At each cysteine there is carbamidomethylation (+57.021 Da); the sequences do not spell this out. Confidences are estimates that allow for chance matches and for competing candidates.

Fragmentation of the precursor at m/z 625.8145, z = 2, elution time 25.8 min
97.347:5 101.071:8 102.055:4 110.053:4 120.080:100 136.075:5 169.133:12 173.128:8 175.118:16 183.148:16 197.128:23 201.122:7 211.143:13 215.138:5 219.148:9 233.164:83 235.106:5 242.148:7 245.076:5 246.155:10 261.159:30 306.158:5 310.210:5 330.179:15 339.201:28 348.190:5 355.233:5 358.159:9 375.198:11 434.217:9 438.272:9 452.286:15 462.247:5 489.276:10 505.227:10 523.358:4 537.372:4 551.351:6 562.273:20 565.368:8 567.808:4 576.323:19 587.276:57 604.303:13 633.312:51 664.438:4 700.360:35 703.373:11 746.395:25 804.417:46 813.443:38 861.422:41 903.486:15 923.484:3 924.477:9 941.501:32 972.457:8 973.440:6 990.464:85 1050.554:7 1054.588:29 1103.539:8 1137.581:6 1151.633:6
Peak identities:
175.118: y1
306.158: y2
434.217: y3
562.273: y4
633.312: y5
746.395: y6
861.422: y7
990.464: y8
1103.539: y9
261.159: b2
505.227: b4
972.457: y8-H2O
973.440: y8-NH3
233.164: a2
245.076: internal ED
358.159: internal LED
101.071: Q immonium
102.055: E immonium
120.080: F immonium
First choice: FLEDIAQQMR
Match confidence: near certain, 99%
Also possible: none found
Mods: none
Precursor error: +1.5 ppm
Intensity explained: 47%
Stretches of unproven order: none
Likely co-fragmented peptide: VPLQLLPDEAR [z=2] - b2 197.128, y2 246.155, b3 310.210, y3 375.198, b4 438.272, b5 551.351, y5 587.276, b6 664.438, y6 700.360, y7 813.443, y8 941.501, y9 1054.588, y10 1151.633

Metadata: The sample originates from Canis lupus lupus. Conditions of this sample: material: periodontal ligament stem cells. Proteins were proteolysed with trypsin. Measured on Q Exactive.